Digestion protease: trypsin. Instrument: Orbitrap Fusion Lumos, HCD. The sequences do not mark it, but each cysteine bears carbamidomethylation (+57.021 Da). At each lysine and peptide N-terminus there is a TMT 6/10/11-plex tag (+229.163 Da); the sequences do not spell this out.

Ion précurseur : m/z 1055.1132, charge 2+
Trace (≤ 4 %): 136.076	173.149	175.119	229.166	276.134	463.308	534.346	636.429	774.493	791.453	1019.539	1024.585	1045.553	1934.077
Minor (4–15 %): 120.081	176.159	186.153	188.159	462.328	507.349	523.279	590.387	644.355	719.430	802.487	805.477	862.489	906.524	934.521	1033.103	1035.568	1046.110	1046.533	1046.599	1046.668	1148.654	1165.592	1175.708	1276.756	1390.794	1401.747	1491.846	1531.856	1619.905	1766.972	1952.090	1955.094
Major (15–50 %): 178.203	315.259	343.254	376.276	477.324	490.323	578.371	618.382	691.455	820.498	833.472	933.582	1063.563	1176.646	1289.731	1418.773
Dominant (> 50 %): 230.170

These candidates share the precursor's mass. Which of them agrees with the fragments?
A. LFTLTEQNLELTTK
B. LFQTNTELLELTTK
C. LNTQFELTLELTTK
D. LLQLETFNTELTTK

B, peptide LFQTNTELLELTTK. Count of matched b and y ions: 14 for A, 24 for B, 14 for C and 11 for D.

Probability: 0.99
Peak annotations:
| m/z | ion |
|---|---|
| 376.276 | y1 |
| 477.324 | y2 |
| 578.371 | y3 |
| 691.455 | y4 |
| 820.498 | y5 |
| 933.582 | y6 |
| 1046.668 | y7 |
| 1175.708 | y8 |
| 1276.756 | y9 |
| 1390.794 | y10 |
| 1491.846 | y11 |
| 1619.905 | y12 |
| 1766.972 | y13 |
| 343.254 | b1 |
| 490.323 | b2 |
| 618.382 | b3 |
| 719.430 | b4 |
| 833.472 | b5 |
| 934.521 | b6 |
| 1063.563 | b7 |
| 1176.646 | b8 |
| 1289.731 | b9 |
| 1418.773 | b10 |
| 1531.856 | b11 |
| 802.487 | y5-H2O |
| 1045.553 | b7-H2O |
| 1046.533 | b7-NH3 |
| 1401.747 | b10-NH3 |
| 315.259 | a1 |
| 462.328 | a2 |
| 590.387 | a3 |
| 805.477 | a5 |
| 906.524 | a6 |
| 1035.568 | a7 |
| 1148.654 | a8 |
| 1046.110 | prec-H2O 2+ |
| 1046.599 | prec-NH3 2+ |
| 276.134 | int FQ |
| 120.081 | imm(F) |
| 230.170 | intact tag |